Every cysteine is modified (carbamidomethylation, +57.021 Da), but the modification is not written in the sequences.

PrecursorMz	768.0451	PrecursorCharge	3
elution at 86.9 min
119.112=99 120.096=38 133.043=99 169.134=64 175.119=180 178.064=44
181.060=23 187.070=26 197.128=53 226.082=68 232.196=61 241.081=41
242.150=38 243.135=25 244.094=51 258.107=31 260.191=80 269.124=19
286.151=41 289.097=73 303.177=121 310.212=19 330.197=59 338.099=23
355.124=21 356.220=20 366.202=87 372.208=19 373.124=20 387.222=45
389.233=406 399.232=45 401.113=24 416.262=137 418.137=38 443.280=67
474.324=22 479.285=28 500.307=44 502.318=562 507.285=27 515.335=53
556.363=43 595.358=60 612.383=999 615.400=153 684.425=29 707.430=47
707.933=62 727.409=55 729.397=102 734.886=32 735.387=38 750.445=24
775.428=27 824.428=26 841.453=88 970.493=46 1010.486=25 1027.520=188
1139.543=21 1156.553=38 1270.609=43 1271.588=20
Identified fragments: y1 +R = 175.119, y2 +Q = 303.177, y3 +L = 416.262, y4 +V = 515.335, y5 +P = 612.383, y6 +D = 727.409, y7 +N = 841.453, y8 +E = 970.493, y9 +G = 1027.520, y10 +E = 1156.553, y11 +N = 1270.609, b2 +[Dimethyl:2H(4)]-NI = 260.191, b3 +E = 389.233, b4 +L = 502.318, b5 +I = 615.400, b6 +C = 775.428, y2-17 = 286.151, y3-17 = 399.232, y5-17 = 595.358, y7-17 = 824.428, y9-17 = 1010.486, y10-17 = 1139.543, b3-17 = 372.208, a1 = 119.112, a2 = 232.196, a4 = 474.324, int. PV-28 = 169.134, int. EG = 187.070, int. PV = 197.128, int. EN-18 = 226.082, int. LQ = 242.150, int. IE = 243.135, int. EN = 244.094, int. QE = 258.107, int. CQ = 289.097, int. PVL = 310.212, int. IEL = 356.220, int. CQE = 418.137, immonium C(cam) = 133.043
Rank 1: [Dimethyl:2H(4)]-NIELICQENEGENDPVLQR (very likely)
PTMs: a deuterated dimethyl label on the N-terminus; Elemental formula: C95H152[2H]4N28O36S; Monoisotopic mass: 2301.1209 Da; Error: -3.2 ppm; Explained intensity: 81%; Bonds covered: 16 of 18; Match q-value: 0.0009; From protein: Microtubule-associated protein RP/EB family member 1 (Mapre1, Q61166); Order taken from the database: N1-I2, Q7-E8

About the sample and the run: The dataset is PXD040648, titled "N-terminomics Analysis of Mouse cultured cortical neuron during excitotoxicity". Organism: Mus musculus. The study asks which neuronal proteins are proteolytically processed during glutamate-induced excitotoxicity, using N-terminomics (TAILS) on cultured mouse cortical neurons. Untreated neurons and neurons treated with 100 µM glutamate, with or without 20 µM calpeptin, for 30 or 240 min were differentially dimethyl-labelled and combined 1:1, in three biological replicates. These runs appear to be fractions of a calpeptin plus glutamate, 240 min, replicate 3 mix. Sample conditions: strain: C57BL/6; material: primary cortical neurons (embryonic, 7 days in vitro); medium: neurobasal medium with B27; extract: N-terminal peptide enrichment (TAILS); fraction: fraction 1. Digestion of the proteins employed trypsin. Mass spectrometer LTQ Orbitrap, fragmentation HCD.